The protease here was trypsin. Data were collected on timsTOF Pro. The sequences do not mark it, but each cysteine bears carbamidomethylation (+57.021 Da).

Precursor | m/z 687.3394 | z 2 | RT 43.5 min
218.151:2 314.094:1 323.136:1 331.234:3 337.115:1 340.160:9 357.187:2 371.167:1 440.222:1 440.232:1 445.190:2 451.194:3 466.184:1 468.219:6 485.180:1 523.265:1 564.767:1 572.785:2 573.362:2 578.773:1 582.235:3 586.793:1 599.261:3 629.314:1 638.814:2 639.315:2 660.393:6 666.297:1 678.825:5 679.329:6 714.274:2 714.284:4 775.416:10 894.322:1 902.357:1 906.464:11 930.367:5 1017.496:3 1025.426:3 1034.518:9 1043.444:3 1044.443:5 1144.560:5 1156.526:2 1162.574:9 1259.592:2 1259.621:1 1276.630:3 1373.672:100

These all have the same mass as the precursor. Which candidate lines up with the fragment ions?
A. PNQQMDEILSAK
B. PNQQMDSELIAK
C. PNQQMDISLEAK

Result: B, PNQQMDSELIAK.

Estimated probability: 0.99
Interpreted peaks:
y2	218.15
y3	331.23
y5	573.36
y6	660.39
y7	775.42
y8	906.46
y9	1034.52
y10	1162.57
y11	1276.63
y11(2+)	638.81
b3	340.16
b4	468.22
b5	599.26
b6	714.28
b8	930.37
b9	1043.44
b10	1156.53
y9-17	1017.50
y10-18	1144.56
y10-18(2+)	572.79
y11-17	1259.59
b3-17	323.14
b4-17	451.19
b5-17	582.24
b9-18	1025.43
a4	440.22
p-17(2+)	678.83
p	1373.67
internal-NQQ	371.17
internal-DSEL	445.19
y11(2+) M+1	639.32
p-17(2+) M+1	679.33